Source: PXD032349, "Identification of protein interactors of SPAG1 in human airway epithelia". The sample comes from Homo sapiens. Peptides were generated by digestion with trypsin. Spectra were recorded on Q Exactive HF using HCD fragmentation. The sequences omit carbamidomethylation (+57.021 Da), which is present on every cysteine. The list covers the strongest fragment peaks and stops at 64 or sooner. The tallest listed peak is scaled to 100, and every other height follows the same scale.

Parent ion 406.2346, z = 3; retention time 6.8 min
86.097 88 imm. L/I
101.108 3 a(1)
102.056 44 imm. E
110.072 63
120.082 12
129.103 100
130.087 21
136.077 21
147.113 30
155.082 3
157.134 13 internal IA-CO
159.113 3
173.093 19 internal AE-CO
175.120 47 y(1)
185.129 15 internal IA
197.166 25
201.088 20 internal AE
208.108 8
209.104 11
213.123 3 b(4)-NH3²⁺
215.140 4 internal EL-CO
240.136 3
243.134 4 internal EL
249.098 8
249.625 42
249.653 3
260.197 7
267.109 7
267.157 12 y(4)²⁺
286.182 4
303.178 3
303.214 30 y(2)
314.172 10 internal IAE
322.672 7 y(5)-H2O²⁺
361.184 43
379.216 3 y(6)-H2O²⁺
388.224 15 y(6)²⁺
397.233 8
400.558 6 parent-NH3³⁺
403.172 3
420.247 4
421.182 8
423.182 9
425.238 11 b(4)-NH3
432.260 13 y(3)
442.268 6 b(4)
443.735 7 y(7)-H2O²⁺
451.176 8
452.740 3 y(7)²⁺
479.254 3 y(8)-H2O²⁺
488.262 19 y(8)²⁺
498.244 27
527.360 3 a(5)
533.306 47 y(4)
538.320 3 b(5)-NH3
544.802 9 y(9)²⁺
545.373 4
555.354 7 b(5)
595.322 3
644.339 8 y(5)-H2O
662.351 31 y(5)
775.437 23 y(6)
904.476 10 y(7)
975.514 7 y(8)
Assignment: KIAELETEKR (secure, 99%)
Mods: none; Molecular formula: C52H93N15O18; Calculated mass: 1215.6823 Da; Precursor error: -0.3 ppm; Bonds covered: 9 of 9; Species: Homo sapiens; Measured neutral mass: 1215.682 Da; Order taken from the database: none